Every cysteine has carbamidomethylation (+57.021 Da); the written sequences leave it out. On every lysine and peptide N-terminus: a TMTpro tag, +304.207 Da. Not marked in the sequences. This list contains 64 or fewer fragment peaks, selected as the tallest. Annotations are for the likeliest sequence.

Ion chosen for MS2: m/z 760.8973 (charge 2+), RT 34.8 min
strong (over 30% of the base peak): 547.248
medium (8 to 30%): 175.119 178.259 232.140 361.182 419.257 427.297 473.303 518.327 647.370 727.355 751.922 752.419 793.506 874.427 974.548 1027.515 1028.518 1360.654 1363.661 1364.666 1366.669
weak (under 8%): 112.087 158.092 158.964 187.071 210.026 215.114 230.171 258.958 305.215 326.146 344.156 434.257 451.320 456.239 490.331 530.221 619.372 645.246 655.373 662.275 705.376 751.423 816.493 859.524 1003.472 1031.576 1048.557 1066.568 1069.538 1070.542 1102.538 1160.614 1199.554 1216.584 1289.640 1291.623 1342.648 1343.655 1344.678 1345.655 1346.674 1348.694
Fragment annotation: y1 +R at 175.12 | y2 +G at 232.14 | y3 +E at 361.18 | y5 +GE at 547.25 | y6 +D at 662.28 | y8 +LV at 874.43 | y9 +E at 1003.47 | y10 +V at 1102.54 | b1 +N at 419.26 | b2 +V at 518.33 | b3 +E at 647.37 | b5 +LV at 859.52 | b6 +D at 974.55 | b7 +G at 1031.58 | b8 +E at 1160.61 | b10 +EG at 1346.67 | y1-NH3 at 158.09 | y2-NH3 at 215.11 | y3-NH3 at 344.16 | y5-NH3 at 530.22 | y6-NH3 at 645.25 | a2 at 490.33 | a3 at 619.37 | internal GE at 187.07 | Imm-R-NH3 at 112.09 | whole tag at 305.22
Shortlist:
1. NVELVDGEEGR (confidence 0.99)
PTMs: only the fixed ones
Chemical formula: C57[13C]7H106N16[15N]2O24
Calculated mass: 1519.7803 Da
Cleavages seen: 9 of 10
Source protein: Hexokinase-2 (Hk2, O08528)
Taxon: Mus musculus
Observed mass: 1519.780 Da
Order not fixed by the main ion series: L4-V5

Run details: The analysed material came from Mus musculus. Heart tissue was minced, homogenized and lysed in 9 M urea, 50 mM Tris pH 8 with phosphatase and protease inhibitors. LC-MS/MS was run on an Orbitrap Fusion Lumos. Digestion of the proteins employed trypsin. These are HCD spectra acquired on Orbitrap Fusion Lumos.